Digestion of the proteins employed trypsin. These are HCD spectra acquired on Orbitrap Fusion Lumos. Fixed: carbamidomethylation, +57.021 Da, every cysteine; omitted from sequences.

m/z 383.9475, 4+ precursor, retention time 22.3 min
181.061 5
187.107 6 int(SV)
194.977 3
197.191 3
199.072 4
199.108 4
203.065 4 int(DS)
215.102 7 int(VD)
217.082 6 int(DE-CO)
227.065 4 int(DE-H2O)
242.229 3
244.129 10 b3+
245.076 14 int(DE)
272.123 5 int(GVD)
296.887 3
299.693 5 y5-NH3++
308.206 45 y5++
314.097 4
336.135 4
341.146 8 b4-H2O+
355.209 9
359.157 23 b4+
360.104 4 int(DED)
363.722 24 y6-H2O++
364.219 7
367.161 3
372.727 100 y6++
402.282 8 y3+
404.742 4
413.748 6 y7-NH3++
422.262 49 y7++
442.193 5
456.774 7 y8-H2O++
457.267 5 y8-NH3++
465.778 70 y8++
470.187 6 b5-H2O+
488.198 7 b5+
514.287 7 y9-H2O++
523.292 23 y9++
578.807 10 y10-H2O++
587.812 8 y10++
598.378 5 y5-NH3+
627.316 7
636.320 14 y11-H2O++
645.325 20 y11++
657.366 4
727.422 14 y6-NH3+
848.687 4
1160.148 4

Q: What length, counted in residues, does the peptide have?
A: The peptide is 14 residues long.

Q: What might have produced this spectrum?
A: SGVDEDSVEGRKVR, probability 0.99

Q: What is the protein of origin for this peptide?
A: NADH-ubiquinone oxidoreductase 49 kDa subunit-like protein (CTHT_0057080, G0SCG0, Chaetomium thermophilum), residues 101 to 114.